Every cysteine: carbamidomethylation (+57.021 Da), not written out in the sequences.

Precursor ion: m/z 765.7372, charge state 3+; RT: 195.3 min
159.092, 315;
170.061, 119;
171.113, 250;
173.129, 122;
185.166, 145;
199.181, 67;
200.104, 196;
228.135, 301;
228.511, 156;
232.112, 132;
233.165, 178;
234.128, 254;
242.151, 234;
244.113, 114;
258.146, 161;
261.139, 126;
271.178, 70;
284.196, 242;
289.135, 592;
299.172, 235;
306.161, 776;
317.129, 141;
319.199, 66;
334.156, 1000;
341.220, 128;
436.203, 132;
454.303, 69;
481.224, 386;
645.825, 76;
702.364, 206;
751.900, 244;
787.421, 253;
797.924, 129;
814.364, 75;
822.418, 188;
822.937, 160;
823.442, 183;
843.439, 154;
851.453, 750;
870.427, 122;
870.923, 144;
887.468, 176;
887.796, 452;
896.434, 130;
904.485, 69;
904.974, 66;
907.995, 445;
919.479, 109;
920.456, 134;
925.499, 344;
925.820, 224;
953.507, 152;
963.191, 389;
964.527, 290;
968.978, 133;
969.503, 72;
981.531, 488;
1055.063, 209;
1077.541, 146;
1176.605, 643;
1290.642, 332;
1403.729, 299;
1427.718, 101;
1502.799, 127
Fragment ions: 964.527 is y7; 1176.605 is y9; 1290.642 is y10; 645.825 is y10 2+; 1403.729 is y11; 702.364 is y11 2+; 1502.799 is y12; 751.900 is y12 2+; 787.421 is y13 2+; 822.937 is y14 2+; 851.453 is y15 2+; 907.995 is y16 2+; 981.531 is y17 2+; 1055.063 is y18 2+; 334.156 is b2; 481.224 is b3; 258.146 is y2-NH3; 306.161 is a2; 171.113 is internal IG; 200.104 is internal GAA; 228.135 is internal LN; 242.151 is internal IQ; 284.196 is internal AVL; 299.172 is internal GAAV; 159.092 is imm W; 823.442 is y14 2+ 13C
Interpretation: WFFIGAAVLNPDYRQEIQK, 99%
PTMs: none
Calculated mass: 2294.1848 Da
Precursor error: +2.2 ppm
Cleavages seen: 11 of 18
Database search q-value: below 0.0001
Organism: Mus musculus
Observed mass: 2294.190 Da
Order not shown by the fragments: P11-D12, Y13-K19

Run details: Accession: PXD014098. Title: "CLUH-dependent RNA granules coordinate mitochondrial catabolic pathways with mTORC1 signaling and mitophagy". Taxon: Mus musculus. Conditions of this sample: material: primary hepatocytes; genotype: liver-specific Cluh knockout. The digesting enzyme was trypsin. The instrument was Q Exactive, and the fragmentation method was HCD.